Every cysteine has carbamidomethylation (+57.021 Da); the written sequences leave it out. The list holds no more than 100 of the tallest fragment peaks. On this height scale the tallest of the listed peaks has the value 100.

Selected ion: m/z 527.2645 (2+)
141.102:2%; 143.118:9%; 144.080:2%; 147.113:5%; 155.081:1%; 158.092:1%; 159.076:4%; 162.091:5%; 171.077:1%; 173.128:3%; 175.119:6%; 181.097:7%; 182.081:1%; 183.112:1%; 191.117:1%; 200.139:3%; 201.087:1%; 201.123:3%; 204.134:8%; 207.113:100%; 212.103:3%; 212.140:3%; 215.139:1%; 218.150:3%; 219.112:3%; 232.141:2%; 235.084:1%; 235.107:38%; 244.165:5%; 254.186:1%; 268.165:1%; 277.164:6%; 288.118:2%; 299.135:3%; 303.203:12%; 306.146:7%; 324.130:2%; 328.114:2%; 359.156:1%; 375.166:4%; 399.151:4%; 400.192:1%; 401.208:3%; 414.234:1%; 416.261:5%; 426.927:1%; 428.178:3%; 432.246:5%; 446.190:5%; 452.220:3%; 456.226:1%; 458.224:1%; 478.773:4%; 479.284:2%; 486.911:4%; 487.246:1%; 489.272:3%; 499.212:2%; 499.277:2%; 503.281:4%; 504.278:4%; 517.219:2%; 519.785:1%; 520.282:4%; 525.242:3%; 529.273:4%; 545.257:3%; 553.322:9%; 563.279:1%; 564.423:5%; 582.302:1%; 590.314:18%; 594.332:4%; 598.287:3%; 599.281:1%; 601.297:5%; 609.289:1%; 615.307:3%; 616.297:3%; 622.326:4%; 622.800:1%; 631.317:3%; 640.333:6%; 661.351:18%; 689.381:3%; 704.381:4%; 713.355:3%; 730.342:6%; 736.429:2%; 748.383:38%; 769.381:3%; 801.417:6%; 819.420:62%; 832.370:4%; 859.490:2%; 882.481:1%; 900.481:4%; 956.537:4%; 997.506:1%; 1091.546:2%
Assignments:
147.113  y1
204.134  y2
303.203  y3
432.246  y4
503.281  y5
590.314  y6
661.351  y7
748.383  y8
819.420  y9
235.107  b2
306.146  b3
414.234  y4-H2O
801.417  y9-H2O
401.208  y9-H2O^2
375.166  b4-H2O
207.113  a2
159.076  internal-AS
191.117  internal-FA-CO
201.087  internal-AE
219.112  internal-FA
288.118  internal-SAE
359.156  internal-ASAE
Rank 1: SFASASAEVGK (0.99)
Modifications: none | Molecular formula: C45H72N12O17 | Mass error: +0.6 ppm | Backbone bonds with an ion: 9 of 10 | Measured neutral mass: 1052.514 Da

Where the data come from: The origin of the sample is Homo sapiens. Conditions of this sample: strain: NB4; material: cells; medium: RPMI-1640; method: label-free nanoLC-MS/MS, Q Exactive, Top10 HCD. The fragmentation method was HCD.